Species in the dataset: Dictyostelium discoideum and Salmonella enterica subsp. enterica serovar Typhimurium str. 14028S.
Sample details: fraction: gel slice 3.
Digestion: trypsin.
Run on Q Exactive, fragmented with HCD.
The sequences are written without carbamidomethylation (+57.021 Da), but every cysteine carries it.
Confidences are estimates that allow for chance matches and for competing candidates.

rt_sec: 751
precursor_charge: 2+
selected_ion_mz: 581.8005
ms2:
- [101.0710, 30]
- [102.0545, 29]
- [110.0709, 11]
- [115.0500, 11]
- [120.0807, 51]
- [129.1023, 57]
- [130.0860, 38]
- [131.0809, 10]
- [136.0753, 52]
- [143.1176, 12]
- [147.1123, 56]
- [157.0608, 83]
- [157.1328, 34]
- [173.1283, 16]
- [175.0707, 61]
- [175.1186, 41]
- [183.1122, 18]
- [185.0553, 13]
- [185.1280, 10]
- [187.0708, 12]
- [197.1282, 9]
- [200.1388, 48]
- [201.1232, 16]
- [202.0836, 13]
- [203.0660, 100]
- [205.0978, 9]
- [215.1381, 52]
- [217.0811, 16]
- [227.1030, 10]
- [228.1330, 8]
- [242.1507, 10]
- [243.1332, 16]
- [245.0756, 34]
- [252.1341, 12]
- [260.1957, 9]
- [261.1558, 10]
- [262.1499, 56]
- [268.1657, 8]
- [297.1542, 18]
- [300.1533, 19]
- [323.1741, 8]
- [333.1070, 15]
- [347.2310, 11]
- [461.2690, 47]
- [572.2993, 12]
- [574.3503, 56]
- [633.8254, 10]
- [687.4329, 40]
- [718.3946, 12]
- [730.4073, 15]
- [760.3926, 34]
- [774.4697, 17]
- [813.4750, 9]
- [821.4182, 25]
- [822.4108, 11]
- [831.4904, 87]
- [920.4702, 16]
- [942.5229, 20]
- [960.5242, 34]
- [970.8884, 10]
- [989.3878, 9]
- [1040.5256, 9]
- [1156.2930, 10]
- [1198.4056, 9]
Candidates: {"SDEGSLLNSIK": "99%"}
PTMs: none
Formula: C48H83N13O20
Calculated monoisotopic mass: 1161.5877 Da
Precursor error: -1.1 ppm
Intensity explained: 42%
Precursor neutral mass: 1161.586 Da
Residues the ladder does not order: S1-D2
Assignments: immonium E (102.0545), y1-H2O (129.1023), y1-NH3 (130.0860), y1 (147.1123), a2 (175.0707), b2-H2O (185.0553), b2 (203.0660), y2 (260.1957), y3 (347.2310), y4 (461.2690), y5 (574.3503), y6 (687.4329), y7 (774.4697), y8-H2O (813.4750), y8 (831.4904), y9-H2O (942.5229), y9 (960.5242)